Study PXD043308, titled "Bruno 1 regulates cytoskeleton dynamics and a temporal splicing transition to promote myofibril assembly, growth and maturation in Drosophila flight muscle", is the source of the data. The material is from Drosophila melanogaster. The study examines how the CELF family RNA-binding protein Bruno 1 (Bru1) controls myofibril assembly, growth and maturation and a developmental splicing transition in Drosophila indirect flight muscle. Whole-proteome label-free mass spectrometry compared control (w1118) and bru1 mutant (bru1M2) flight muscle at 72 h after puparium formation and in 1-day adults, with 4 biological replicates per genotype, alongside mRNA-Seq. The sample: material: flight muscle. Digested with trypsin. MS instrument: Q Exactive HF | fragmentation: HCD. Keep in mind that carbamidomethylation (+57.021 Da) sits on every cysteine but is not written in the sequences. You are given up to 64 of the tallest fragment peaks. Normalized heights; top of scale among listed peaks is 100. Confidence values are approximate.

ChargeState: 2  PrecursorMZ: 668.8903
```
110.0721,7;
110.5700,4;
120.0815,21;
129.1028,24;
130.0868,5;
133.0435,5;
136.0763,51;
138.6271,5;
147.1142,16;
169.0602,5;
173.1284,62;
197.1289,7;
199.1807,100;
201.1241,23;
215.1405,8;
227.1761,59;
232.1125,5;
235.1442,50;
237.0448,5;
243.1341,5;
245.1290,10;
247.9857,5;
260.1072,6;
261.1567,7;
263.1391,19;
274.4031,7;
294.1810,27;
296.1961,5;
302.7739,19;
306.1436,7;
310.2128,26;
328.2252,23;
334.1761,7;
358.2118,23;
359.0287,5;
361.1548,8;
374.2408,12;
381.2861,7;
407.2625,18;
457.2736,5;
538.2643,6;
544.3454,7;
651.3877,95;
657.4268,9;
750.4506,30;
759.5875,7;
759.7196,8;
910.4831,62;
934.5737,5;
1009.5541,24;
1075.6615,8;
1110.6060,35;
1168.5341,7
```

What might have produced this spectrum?
LLTVCVPFLFK, probability 99%

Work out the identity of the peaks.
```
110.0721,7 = n/a;
110.5700,4 = n/a;
120.0815,21 = F immonium;
129.1028,24 = y1-H2O+;
130.0868,5 = y1-NH3+;
133.0435,5 = C(cam) immonium;
136.0763,51 = n/a;
138.6271,5 = n/a;
147.1142,16 = y1+;
169.0602,5 = n/a;
173.1284,62 = TV-CO internal;
197.1289,7 = VP internal;
199.1807,100 = a2+;
201.1241,23 = TV internal;
215.1405,8 = LT internal;
227.1761,59 = b2+;
232.1125,5 = VC-CO internal;
235.1442,50 = n/a;
237.0448,5 = n/a;
243.1341,5 = n/a;
245.1290,10 = PF internal;
247.9857,5 = n/a;
260.1072,6 = VC internal;
261.1567,7 = n/a;
263.1391,19 = n/a;
274.4031,7 = n/a;
294.1810,27 = y2+;
296.1961,5 = n/a;
302.7739,19 = n/a;
306.1436,7 = n/a;
310.2128,26 = b3-H2O+;
328.2252,23 = b3+;
334.1761,7 = n/a;
358.2118,23 = PFL internal;
359.0287,5 = n/a;
361.1548,8 = TVC internal;
374.2408,12 = n/a;
381.2861,7 = n/a;
407.2625,18 = y3+;
457.2736,5 = n/a;
538.2643,6 = n/a;
544.3454,7 = n/a;
651.3877,95 = y5+;
657.4268,9 = n/a;
750.4506,30 = y6+;
759.5875,7 = n/a;
759.7196,8 = n/a;
910.4831,62 = y7+;
934.5737,5 = n/a;
1009.5541,24 = y8+;
1075.6615,8 = n/a;
1110.6060,35 = y9+;
1168.5341,7 = n/a
```
Probable second peptide in the scan: YVAAYLLAVLGGK, 2+, precursor 669.40. Ions: y3+ 261.1567, b2+ 263.1391, b3+ 334.1761, y4+ 374.2408, y6+ 544.3454, y7+ 657.4268